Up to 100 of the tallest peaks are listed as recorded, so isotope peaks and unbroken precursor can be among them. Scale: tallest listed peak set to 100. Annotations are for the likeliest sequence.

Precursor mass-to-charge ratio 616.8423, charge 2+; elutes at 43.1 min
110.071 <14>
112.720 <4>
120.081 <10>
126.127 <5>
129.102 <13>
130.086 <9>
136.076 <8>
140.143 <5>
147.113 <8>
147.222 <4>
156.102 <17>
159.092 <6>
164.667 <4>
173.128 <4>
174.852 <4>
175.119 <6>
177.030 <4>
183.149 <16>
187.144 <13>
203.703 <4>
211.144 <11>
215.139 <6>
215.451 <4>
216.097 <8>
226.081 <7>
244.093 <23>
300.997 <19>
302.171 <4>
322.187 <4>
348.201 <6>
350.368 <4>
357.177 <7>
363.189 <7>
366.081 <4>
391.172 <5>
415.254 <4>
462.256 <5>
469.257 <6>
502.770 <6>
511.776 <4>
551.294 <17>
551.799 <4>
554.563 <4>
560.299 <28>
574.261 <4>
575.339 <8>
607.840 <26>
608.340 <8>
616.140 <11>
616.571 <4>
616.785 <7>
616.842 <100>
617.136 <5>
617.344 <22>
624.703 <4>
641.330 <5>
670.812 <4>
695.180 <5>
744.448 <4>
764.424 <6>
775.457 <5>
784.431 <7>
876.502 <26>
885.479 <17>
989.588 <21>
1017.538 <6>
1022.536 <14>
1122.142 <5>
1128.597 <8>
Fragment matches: 147.113 -> y(1)+ +K, 363.189 -> y(3)+ +TD, 462.256 -> y(4)+ +V, 575.339 -> y(5)+ +L, 775.457 -> y(6)+ +K[Lactyl], 876.502 -> y(7)+ +T, 989.588 -> y(8)+ +I, 244.093 -> b(2)+ +NE, 357.177 -> b(3)+ +I, 129.102 -> y(1)-H2O+, 130.086 -> y(1)-NH3+, 226.081 -> b(2)-H2O+, 216.097 -> a(2)+, 607.840 -> precursor-H2O++, 616.842 -> precursor++, 415.254 -> int(ITK[Lactyl]), 608.340 -> precursor-H2O++ iso1, 617.344 -> precursor++ iso1
Ranking:
  NEITK[Lactyl]LVTDK 0.90
Modified residues: lactylation on K5; Formula: C53H93N13O20; Monoisotopic mass: 1231.6660 Da; Error: +3.3 ppm; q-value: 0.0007; Order not shown by the fragments: N1-E2, T8-D9

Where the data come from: In terms of species, the sample is from Frankliniella sp. BIOUG14947-G11. The sample: material: whole insect; extract: anti-lactyllysine immunoaffinity enrichment. Digested with trypsin. How were the spectra acquired? On Q Exactive HF, using HCD.